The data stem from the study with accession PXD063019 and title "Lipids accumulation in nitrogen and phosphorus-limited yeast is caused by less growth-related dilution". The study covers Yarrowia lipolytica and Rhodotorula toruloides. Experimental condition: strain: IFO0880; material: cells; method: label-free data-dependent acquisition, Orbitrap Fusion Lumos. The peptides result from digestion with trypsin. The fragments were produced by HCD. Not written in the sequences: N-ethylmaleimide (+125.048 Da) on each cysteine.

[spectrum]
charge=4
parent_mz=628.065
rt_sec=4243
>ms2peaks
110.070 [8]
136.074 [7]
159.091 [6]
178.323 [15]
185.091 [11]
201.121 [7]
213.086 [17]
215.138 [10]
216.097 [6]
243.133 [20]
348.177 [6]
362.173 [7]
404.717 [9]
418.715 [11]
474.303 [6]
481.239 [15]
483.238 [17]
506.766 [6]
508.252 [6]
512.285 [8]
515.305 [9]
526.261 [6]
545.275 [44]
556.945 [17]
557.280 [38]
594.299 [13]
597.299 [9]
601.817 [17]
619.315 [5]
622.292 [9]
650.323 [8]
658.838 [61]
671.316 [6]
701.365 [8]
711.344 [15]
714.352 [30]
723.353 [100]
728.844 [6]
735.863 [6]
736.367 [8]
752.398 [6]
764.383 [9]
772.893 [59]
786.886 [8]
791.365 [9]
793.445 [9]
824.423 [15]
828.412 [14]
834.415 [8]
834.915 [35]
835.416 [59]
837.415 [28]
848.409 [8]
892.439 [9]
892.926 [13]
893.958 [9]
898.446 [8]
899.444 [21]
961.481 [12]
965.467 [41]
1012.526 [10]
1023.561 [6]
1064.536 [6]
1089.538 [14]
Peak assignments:
526.261: y4
597.299: y5 +A
711.344: y6 +N
824.423: y7 +L
961.481: y8 +H
1089.538: y10 +GA
545.275: y10 2+
601.817: y11 2+ +L
658.838: y12 2+ +N
772.893: y14 2+ +VE
837.415: y15 2+ +E
893.958: y16 2+ +L
216.097: b2 +SQ
594.299: b5 +HQL
362.173: b6 2+ +E
418.715: b7 2+ +L
965.467: b8 +E
483.238: b8 2+
1064.536: b9 +V
508.252: y4-H2O
650.323: y12-NH3 2+
714.352: y13-H2O 2+
764.383: y14-NH3 2+
828.412: y15-H2O 2+
834.415: b15-H2O 2+
215.138: internal LE-CO
243.133: internal LE
110.070: imm(H)
136.074: imm(Y)
Putative IDs:
1) SQHQLELEVENLGAHLNAYTSR 99%
Mods: none
Chemical formula: C107H169N33O37
Calculated mass: 2508.2357 Da
Matched intensity: 49%
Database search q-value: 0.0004